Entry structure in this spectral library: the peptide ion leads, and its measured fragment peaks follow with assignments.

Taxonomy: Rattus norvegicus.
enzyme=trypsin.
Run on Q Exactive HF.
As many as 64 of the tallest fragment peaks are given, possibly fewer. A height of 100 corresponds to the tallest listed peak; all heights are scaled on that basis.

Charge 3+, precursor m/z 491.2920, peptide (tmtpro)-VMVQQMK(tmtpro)
110.071[4]
117.102[2]
120.081[1]
146.092[2]
167.081[6]
169.133[6]
197.128[3]
203.121[1]
212.103[1]
215.085[1]
228.134[4] [internal VQ]
230.170[7]
232.177[2]
233.180[3]
239.114[3]
240.098[4]
257.124[2] [internal QQ]
278.113[2]
291.683[1] [y2++]
305.214[12] [cleaved tag]
376.288[17] [a1]
388.288[4]
403.279[2]
403.299[1]
404.283[93] [b1]
440.282[1]
447.325[5]
450.317[2]
451.320[52] [y1]
461.304[4]
463.320[13]
473.304[5]
507.328[5] [a2]
534.319[4]
535.323[100] [b2]
582.360[31] [y2]
606.397[8] [a3]
633.388[2]
634.391[45] [b3]
651.418[3]
692.409[7] [y3-H2O]
693.392[10] [y3-NH3]
710.419[11] [y3]
734.455[2] [a4]
762.450[15] [b4]
779.476[1]
803.439[3]
804.424[7]
820.467[3] [y4-H2O]
821.450[5] [y4-NH3]
873.482[1] [b5-NH3]
890.509[3] [b5]
919.593[1]
1005.596[2]
1032.677[2]
1117.677[2]
1119.685[2]
1161.714[4]
1274.803[3]
Reliability: very high